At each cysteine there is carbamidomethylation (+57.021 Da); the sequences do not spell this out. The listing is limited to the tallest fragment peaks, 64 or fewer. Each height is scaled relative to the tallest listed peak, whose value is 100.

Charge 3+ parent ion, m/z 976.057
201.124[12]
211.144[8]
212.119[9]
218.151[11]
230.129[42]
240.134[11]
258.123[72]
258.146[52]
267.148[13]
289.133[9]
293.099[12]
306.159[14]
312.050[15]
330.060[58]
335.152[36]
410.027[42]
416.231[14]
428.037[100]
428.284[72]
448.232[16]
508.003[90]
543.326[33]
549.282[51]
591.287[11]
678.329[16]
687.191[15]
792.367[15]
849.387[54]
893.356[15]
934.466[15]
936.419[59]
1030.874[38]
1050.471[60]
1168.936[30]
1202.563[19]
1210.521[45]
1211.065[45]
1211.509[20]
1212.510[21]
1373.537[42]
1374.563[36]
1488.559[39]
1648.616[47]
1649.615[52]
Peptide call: SVAWFFEGCGHCDYCNSGNETLCR
Probability correct: 0.99
Modifications: only the fixed ones | Molecular formula: C122H172N36O41S4 | Monoisotopic mass: 2925.1364 Da | Observed mass: 2925.149 Da | Termini: one end was not made by the enzyme
Assignments: 240.13 = b3-H2O | 258.15 = b3 | 335.15 = y2 | 448.23 = y3 | 549.28 = y4 | 591.29 = b5 | 678.33 = y5 | 792.37 = y6 | 849.39 = y7 | 893.36 = y14^2+ | 936.42 = y8 | 1030.87 = b17-NH3^2+ | 1050.47 = y9 | 1373.54 = y11 | 1488.56 = y12 | 1648.62 = y13 | 1649.62 = y13 iso1

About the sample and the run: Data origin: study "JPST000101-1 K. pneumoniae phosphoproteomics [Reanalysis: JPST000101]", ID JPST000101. The sample originates from Klebsiella pneumoniae. Recorded for this sample: extract: phosphopeptide enrichment. For digestion, trypsin was used. The data come from TripleTOF 5600.